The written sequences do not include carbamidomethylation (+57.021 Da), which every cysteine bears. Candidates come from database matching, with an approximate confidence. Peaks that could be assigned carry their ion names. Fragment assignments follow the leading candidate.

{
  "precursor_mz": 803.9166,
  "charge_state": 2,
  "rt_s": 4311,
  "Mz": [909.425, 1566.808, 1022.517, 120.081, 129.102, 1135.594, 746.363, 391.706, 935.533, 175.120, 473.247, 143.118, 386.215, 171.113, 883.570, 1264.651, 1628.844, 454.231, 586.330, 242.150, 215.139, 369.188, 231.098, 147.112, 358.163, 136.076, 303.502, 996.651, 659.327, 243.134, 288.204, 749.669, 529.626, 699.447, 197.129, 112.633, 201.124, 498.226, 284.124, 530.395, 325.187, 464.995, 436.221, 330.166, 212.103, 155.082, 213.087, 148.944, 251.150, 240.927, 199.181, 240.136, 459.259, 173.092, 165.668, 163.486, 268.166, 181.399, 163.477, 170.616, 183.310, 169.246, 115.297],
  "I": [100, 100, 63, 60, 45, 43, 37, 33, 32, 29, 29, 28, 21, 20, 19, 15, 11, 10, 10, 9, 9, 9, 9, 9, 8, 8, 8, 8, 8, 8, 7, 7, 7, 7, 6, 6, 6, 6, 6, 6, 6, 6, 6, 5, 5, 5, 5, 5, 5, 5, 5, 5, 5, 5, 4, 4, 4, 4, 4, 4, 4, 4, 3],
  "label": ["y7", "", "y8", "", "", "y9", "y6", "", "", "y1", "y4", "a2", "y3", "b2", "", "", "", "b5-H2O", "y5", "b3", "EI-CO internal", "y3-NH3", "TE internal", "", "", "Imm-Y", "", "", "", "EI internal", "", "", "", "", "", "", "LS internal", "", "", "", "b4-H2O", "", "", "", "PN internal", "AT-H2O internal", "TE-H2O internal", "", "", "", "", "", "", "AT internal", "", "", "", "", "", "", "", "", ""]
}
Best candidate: GLATEILYCLSPNR (99%)
PTMs: only the fixed ones
Molecular formula: C70H115N19O22S
Calculated mass: 1605.8185 Da
Matched intensity: 49%
Precursor neutral mass: 1605.819 Da
Residues the ladder does not order: G1-L2, T4-E5, P12-N13

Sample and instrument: Derived from Schistosoma mansoni. Conditions of this sample: material: esophageal fragment; time: adult, 45 days after mouse infection. Cleavage enzyme: trypsin.